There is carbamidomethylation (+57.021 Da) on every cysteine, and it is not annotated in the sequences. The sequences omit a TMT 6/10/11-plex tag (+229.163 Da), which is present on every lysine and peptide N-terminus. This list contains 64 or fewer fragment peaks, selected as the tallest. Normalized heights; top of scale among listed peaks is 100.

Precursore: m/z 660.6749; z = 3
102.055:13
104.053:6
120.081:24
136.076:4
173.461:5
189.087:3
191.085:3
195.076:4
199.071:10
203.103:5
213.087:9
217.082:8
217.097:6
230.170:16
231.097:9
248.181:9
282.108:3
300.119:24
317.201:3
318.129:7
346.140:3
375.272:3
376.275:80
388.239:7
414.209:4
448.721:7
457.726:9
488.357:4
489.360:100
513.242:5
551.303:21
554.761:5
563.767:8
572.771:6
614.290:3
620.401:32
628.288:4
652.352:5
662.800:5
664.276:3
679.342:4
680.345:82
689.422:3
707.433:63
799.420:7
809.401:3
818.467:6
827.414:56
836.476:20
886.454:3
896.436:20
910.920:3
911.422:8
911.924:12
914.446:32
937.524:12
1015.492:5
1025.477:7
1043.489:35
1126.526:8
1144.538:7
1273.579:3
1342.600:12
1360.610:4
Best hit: SAYEFSETESMLK, probability 99%
Molecular formula: C82[13C]8H140N16[15N]2O29S | Calculated mass: 1978.9963 Da | Matched intensity: 86% | Bond coverage: 12 of 12 | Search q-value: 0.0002 | Taxon: Homo sapiens | Precursor neutral mass: 1979.003 Da | Residues whose order the peaks leave open: none
Fragment annotation:
102.055:13 Imm-E
104.053:6 Imm-M
120.081:24 Imm-F
136.076:4 Imm-Y
173.461:5 n/a
189.087:3 internal SE-CO
191.085:3 n/a
195.076:4 n/a
199.071:10 internal SE-H2O
203.103:5 internal ET-CO
213.087:9 internal ET-H2O
217.082:8 internal SE
217.097:6 n/a
230.170:16 intact tag
231.097:9 internal ET
248.181:9 n/a
282.108:3 n/a
300.119:24 internal SET-H2O
317.201:3 b1
318.129:7 internal SET
346.140:3 n/a
375.272:3 n/a
376.275:80 y1
388.239:7 b2
414.209:4 n/a
448.721:7 n/a
457.726:9 n/a
488.357:4 n/a
489.360:100 y2
513.242:5 n/a
551.303:21 b3
554.761:5 n/a
563.767:8 n/a
572.771:6 n/a
614.290:3 n/a
620.401:32 y3
628.288:4 n/a
652.352:5 a4
662.800:5 n/a
664.276:3 n/a
679.342:4 n/a
680.345:82 b4
689.422:3 y4-H2O
707.433:63 y4
799.420:7 a5
809.401:3 b5-H2O
818.467:6 y5-H2O
827.414:56 b5
836.476:20 y5
886.454:3 a6
896.436:20 b6-H2O
910.920:3 n/a
911.422:8 n/a
911.924:12 n/a
914.446:32 b6
937.524:12 y6
1015.492:5 a7
1025.477:7 b7-H2O
1043.489:35 b7
1126.526:8 b8-H2O
1144.538:7 b8
1273.579:3 b9
1342.600:12 b10-H2O
1360.610:4 b10

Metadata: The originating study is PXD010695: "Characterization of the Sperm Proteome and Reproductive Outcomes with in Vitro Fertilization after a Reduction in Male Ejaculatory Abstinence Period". Species: Homo sapiens. Enzyme: trypsin. The mass spectrometer used was Orbitrap Fusion, with HCD as the fragmentation method.